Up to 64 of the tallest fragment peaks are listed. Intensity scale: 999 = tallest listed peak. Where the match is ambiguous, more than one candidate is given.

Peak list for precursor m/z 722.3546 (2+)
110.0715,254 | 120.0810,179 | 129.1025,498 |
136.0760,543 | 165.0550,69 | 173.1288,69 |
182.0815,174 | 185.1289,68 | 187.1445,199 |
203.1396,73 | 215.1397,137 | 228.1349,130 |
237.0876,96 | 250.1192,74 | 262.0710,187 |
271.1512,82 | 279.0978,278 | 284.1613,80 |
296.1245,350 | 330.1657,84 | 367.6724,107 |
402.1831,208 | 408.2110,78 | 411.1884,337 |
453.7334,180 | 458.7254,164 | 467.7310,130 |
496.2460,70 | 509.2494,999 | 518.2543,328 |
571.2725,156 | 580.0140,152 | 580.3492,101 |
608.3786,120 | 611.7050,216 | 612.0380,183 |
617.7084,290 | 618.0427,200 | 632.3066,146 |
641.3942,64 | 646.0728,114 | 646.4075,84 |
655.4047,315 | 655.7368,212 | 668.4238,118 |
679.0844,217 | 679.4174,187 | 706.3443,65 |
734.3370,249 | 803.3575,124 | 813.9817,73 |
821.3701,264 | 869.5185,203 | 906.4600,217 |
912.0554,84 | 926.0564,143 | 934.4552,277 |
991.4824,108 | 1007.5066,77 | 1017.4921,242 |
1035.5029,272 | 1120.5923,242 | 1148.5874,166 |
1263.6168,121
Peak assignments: immonium H (110.0715), immonium Y (136.0760), y1 (182.0815), int. IT-28 (187.1445), int. IT (215.1397), int. IN (228.1349), b2 (271.1512), y2-17 (279.0978), y2 (296.1245), b5^2 (367.6724), b6-18^2 (402.1831), b3 (408.2110), b6^2 (411.1884), b7-18^2 (458.7254), b7^2 (467.7310), b8-18^2 (509.2494), b8^2 (518.2543), b4 (571.2725), a5 (706.3443), b5 (734.3370), b6-18 (803.3575), b6 (821.3701), a7 (906.4600), b7 (934.4552), a8 (1007.5066), b8-18 (1017.4921), b8 (1035.5029), a9 (1120.5923), b9 (1148.5874)
Best match: NRHYYSITINY [almost certain, 99%]
Chemical formula: C66H94N18O19; Precursor mass error: +0.3 ppm; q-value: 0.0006; Protein match: 26S proteasome non-ATPase regulatory subunit 14 (PSMD14, O00487); Location: 197-207; Taxon: Homo sapiens; Measured neutral mass: 1442.695 Da

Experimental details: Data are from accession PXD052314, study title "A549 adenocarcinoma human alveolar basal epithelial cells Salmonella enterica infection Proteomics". The study covers Escherichia coli and Homo sapiens. Conditions of this sample: strain: A549; material: cells. Proteolytic digestion was not part of the sample preparation. Instrument: Orbitrap Exploris 480, HCD.